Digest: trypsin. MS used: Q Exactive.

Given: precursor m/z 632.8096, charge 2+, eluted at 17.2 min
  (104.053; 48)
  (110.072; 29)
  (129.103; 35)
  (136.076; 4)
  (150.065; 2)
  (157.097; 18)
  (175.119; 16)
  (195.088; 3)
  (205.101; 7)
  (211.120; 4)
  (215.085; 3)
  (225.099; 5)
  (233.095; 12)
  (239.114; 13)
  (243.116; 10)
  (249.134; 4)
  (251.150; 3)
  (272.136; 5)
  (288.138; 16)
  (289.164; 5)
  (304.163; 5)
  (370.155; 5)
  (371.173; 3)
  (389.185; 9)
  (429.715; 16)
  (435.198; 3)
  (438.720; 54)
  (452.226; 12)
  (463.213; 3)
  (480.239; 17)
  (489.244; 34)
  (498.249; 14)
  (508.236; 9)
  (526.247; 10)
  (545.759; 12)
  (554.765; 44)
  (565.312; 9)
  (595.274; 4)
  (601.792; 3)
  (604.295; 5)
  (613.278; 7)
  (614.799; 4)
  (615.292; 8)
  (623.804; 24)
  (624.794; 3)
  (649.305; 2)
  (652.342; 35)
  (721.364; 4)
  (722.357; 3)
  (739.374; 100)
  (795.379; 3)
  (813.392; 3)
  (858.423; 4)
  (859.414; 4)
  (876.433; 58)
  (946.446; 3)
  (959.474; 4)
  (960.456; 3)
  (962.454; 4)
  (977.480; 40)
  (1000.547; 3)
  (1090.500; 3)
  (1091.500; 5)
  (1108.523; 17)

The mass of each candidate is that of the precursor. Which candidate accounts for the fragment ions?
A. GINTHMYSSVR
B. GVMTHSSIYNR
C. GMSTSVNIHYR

Choice B (GVMTHSSIYNR).

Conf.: very high, 99%
Peak identities:
- 739.374: y(6)
- 876.433: y(7)
- 438.720: y(7)^2
- 104.053: immonium M
- 554.765: y(9)^2
- 977.480: y(8)
- 652.342: y(5)
- 129.103: a(2)
- 489.244: y(8)^2
- 110.072: immonium H
- 623.804: parent-H2O^2
- 157.097: b(2)
- 1108.523: y(9)
- 480.239: y(8)-H2O^2
- 429.715: y(7)-H2O^2
- 288.138: b(3)
- 175.119: y(1)
- 498.249: a(5)
- 239.114: int. TH
- 452.226: y(3)
- 233.095: int. MT
- 526.247: b(5)
- 389.185: b(4)
- 565.312: y(4)
- 508.236: b(5)-H2O
- 205.101: int. MT-CO
- 613.278: b(6)
- 272.136: y(2)-NH3
- 604.295: y(10)^2
- 370.155: int. MTH
- 1091.500: y(9)-NH3
- 289.164: y(2)
- 225.099: int. HS
- 859.414: y(7)-NH3
- 136.076: immonium Y
- 858.423: y(7)-H2O
- 211.120: int. TH-CO
- 959.474: y(8)-H2O
- 721.364: y(6)-H2O
- 722.357: y(6)-H2O iso1
- 960.456: y(8)-NH3
- 371.173: b(4)-H2O
- 813.392: b(8)
- 435.198: y(3)-NH3
- 1090.500: b(10)
- 215.085: int. MT-H2O
- 795.379: b(8)-H2O